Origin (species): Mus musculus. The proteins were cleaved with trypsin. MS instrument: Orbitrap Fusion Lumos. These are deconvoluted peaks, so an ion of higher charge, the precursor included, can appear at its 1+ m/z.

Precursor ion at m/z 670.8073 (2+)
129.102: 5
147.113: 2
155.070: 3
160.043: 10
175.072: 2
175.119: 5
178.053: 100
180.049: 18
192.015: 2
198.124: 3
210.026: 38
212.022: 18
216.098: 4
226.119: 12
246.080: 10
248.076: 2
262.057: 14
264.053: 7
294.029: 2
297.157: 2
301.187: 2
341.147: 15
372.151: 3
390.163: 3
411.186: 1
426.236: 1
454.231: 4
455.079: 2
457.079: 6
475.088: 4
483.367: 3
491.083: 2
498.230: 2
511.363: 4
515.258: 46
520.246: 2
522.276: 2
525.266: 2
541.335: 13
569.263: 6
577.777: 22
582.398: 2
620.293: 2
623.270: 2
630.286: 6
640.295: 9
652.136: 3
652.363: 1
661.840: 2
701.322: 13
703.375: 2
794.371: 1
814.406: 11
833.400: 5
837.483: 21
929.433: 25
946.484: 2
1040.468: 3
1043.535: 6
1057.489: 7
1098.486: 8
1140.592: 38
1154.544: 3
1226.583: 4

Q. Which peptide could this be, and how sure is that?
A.
#1 ADPQDLADPQDR: 99%

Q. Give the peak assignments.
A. 175.119 [y1]; 515.258 [y4]; 630.286 [y5]; 701.322 [y6]; 814.406 [y7]; 929.433 [y8]; 1057.489 [y9]; 1154.544 [y10]; 577.777 [y10++]; 640.295 [b6]; 498.230 [y4-NH3]; 1040.468 [y9-NH3]; 520.246 [y9-H2O++]; 569.263 [y10-NH3++]; 623.270 [b6-NH3]; 341.147 [int(DPQ)]; 454.231 [int(PQDL)]; 525.266 [int(PQDLA)]

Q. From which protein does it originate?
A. Germ cell nuclear acidic protein (Gcna, A0A1D9BZF0), residues 435 to 446.

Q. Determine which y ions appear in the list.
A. y1, y4, y5, y6, y7, y8, y9 and y10.

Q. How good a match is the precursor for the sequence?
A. Error -0.3 ppm vs. calculated m/z 670.8075.

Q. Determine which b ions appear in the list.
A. b6.